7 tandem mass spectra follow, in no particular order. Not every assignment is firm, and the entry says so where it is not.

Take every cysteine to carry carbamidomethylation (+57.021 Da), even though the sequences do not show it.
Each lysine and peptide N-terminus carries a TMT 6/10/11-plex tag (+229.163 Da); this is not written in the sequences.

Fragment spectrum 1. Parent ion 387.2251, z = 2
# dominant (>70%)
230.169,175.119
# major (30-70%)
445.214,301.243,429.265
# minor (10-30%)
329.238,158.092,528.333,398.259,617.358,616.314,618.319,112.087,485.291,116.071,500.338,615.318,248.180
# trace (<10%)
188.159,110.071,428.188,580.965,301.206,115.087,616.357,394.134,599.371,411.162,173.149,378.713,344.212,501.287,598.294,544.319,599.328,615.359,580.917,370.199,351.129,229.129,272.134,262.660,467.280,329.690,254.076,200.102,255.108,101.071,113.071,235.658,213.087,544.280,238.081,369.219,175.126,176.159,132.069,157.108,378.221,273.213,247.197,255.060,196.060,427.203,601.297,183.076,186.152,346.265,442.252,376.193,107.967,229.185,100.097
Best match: none found
Neutral mass: 772.436 Da

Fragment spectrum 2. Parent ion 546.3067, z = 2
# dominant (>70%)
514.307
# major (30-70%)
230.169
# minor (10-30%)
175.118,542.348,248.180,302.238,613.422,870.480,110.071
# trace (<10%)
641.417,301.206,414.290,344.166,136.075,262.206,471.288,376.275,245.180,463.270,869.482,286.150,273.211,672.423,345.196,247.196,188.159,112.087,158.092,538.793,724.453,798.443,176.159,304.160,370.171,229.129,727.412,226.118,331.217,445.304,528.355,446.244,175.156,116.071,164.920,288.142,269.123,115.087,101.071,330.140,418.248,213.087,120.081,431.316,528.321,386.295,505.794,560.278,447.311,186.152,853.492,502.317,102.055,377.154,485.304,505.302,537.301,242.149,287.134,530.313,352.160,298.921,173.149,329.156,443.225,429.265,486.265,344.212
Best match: ALQVM(+15.99)ER (prob. 85%); or anything else (prob. 15%)
Modifications: oxidation on M5 | Share of listed intensity explained: 57% | Neutral mass: 1090.599 Da
Assignments: y1 175.118, y2 304.160, b1 301.206, b2 414.290, b3 542.348, b4 641.417, y1-NH3 158.092, y2-H2O 286.150, y2-NH3 287.134, y4-CH4SO 486.265, y6-CH4SO 727.412, b5-CH4SO 724.453, b6-CH4SO 853.492, a1 273.211, a2 386.295, a4 613.422, p-CH4SO 2+ 514.307, p-H2O 2+ 537.301, Imm-Q 101.071, Imm-E 102.055, Imm-R-NH3 112.087, intact tag 230.169

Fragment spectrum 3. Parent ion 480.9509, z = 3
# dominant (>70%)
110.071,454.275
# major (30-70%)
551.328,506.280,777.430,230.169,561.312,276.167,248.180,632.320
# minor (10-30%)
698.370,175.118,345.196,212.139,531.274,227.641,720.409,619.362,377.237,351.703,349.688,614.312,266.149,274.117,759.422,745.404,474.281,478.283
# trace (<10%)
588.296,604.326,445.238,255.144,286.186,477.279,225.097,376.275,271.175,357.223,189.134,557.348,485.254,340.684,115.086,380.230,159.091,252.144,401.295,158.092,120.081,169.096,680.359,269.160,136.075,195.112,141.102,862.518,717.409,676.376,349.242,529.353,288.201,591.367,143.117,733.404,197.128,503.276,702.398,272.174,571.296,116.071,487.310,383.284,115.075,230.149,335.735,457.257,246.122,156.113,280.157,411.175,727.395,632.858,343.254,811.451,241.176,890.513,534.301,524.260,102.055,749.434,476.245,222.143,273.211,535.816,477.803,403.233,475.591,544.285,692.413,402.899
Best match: no reliable match
Neutral mass: 1439.831 Da

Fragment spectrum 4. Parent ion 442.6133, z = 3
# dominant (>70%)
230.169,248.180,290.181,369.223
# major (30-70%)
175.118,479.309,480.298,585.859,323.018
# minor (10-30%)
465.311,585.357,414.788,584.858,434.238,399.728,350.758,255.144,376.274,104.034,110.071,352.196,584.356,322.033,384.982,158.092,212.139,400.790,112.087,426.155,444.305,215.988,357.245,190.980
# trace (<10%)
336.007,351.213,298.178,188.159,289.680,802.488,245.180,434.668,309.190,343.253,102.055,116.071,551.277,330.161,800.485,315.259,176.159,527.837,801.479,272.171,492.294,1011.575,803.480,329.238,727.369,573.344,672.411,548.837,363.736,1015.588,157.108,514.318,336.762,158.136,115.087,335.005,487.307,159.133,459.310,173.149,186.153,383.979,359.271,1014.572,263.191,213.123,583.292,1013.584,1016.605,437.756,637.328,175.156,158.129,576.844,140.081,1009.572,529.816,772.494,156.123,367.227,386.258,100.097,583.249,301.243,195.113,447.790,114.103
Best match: LKQEPPR (prob. 90%)
Modifications: only the fixed ones | Share of listed intensity explained: 35% | Neutral mass: 1324.818 Da
Assignments: y1 175.118, y2 272.171, y3 369.223, y6 2+ 492.294, b1 343.253, b2 2+ 350.758, b3 2+ 414.788, b4 2+ 479.309, b5 2+ 527.837, y1-H2O 157.108, y1-NH3 158.092, y2-NH3 255.144, y3-H2O 351.213, y3-NH3 352.196, a1 315.259, Imm-E 102.055, Imm-R-NH3 112.087, intact tag 230.169

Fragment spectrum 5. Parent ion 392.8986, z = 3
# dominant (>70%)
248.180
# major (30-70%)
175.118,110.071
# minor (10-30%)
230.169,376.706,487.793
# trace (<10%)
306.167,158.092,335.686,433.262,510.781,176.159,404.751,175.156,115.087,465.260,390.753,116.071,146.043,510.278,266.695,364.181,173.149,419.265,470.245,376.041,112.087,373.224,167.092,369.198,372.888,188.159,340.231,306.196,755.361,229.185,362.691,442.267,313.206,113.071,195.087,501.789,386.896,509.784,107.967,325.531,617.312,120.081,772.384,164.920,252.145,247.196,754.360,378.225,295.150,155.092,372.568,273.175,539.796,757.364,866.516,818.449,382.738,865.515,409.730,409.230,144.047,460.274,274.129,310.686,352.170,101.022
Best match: no confident match
Neutral mass: 1175.674 Da

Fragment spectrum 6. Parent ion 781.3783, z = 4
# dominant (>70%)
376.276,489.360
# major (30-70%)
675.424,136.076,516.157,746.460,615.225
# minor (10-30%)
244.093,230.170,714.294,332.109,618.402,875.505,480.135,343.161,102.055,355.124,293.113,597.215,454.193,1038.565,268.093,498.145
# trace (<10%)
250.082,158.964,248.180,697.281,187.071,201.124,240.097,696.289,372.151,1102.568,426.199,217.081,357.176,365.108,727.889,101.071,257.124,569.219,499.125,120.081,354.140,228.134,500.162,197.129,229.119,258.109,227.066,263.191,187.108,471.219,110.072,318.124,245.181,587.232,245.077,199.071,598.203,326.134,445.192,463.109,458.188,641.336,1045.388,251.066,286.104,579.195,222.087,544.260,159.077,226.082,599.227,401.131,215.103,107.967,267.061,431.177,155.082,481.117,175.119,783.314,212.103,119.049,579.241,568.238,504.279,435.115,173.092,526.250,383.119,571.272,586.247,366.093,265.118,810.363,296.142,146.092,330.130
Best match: not identified
Neutral mass: 3121.484 Da

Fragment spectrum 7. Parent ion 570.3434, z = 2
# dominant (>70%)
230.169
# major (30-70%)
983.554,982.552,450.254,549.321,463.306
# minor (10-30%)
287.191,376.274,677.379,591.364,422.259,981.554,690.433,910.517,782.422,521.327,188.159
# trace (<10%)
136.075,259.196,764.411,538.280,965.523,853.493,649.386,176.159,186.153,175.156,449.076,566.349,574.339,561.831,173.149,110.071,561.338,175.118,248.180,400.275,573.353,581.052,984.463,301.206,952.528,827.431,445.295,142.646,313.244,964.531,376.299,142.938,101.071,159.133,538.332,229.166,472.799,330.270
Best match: unidentified
Neutral mass: 1138.672 Da

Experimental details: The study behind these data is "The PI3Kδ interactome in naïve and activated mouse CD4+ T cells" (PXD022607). Sample organism: Mus musculus. Sample details: material: CD4+ T cell blasts; extract: streptavidin affinity purification; mixed: p110δ-AviTag vs control pull-down, unstimulated vs TCR-stimulated. The peptides come from proteins digested with trypsin. Fragmentation by HCD; spectra measured on Q Exactive Plus.